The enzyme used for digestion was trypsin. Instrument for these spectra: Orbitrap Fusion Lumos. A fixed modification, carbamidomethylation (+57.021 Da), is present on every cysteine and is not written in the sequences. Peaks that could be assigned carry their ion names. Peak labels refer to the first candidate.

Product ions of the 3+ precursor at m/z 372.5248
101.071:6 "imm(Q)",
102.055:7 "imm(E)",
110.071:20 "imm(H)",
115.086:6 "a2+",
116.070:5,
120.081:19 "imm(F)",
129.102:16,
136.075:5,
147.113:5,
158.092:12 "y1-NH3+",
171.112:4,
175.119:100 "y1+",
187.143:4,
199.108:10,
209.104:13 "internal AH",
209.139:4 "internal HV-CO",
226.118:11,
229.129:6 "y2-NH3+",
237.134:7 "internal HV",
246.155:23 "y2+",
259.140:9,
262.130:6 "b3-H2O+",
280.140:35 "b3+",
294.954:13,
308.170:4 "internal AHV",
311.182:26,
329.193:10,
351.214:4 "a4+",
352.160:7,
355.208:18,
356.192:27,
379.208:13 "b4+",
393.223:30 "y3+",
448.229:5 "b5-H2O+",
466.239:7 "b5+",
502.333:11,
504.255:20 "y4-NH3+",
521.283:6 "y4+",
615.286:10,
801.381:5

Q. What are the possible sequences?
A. {"AAHVSEQFAR": "high"}

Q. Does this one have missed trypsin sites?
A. No site was missed.

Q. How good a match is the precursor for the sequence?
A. The mass error is +0.6 ppm, as the calculated m/z is 372.5246.